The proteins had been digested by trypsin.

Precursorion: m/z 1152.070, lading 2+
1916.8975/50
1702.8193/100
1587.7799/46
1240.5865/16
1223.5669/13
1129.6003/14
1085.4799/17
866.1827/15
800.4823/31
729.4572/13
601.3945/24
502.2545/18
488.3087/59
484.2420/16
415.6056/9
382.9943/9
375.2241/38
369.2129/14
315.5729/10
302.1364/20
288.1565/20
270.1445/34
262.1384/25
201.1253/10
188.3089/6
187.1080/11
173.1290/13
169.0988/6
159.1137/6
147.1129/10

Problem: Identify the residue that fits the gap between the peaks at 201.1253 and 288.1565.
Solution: The match is serine (S): gap 87.0312, residue mass 87.0320.

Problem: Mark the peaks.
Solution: 147.1129 y1+ | 262.1384 y2+ | 375.2241 y3+ | 488.3087 y4+ | 601.3945 y5+ | 729.4572 y6+ | 800.4823 y7+ | 1129.6003 y10+ | 1587.7799 y14+ | 1702.8193 y15+ | 1916.8975 y17+ | 201.1253 b2+ | 288.1565 b3+ | 502.2545 b5+ | 270.1445 b3-H2O+ | 369.2129 b4-H2O+ | 484.2420 b5-H2O+ | 173.1290 a2+ | 159.1137 SV-CO internal | 169.0988 SV-H2O internal | 187.1080 SV internal | 302.1364 SVD internal

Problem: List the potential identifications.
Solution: SLSVDVDSNEQDDVAQILLDK
How sure: firm, 99%
Also possible: -